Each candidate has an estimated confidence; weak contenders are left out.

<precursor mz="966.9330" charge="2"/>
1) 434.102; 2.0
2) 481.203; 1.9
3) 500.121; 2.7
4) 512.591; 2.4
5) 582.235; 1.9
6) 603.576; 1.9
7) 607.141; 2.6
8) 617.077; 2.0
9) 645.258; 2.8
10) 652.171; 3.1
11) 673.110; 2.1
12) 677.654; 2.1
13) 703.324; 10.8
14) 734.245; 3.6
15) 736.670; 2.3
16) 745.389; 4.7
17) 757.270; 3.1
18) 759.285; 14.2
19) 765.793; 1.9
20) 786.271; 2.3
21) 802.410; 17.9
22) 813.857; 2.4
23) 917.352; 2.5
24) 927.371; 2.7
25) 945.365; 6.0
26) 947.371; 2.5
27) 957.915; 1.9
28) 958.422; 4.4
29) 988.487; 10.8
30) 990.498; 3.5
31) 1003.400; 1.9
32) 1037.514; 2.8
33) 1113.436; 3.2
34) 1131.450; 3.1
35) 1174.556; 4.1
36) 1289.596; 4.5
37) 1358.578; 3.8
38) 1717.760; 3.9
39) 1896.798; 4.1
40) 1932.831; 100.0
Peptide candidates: {"TDTYYDWWGGGLENAGK": 0.90}
PTMs: none
Chemical formula: C88H117N21O29
Calculated monoisotopic mass: 1931.8326 Da
Matched intensity: 29%
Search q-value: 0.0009
Residues whose order the peaks leave open: T1-Y5, G10-K17
Peak annotations: 745.39 is y8; 759.29 is b6; 802.41 is y9; 945.37 is b7; 957.92 is p-18^2; 958.42 is p-17^2; 988.49 is y10; 1113.44 is b8-18; 1131.45 is b8; 1174.56 is y11; 1289.60 is y12

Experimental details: The sample was obtained from Phytophthora nicotianae. Sample conditions: material: zoospore flagella membrane fraction; time: zoospore stage; medium: V8 liquid medium, then 2% water agar for 7 days, zoospores released in water; extract: membrane-enriched (Mem-PER), SDS-PAGE gel band in-gel tryptic digest. Cleaved with trypsin. Tandem mass spectra were obtained on timsTOF Pro.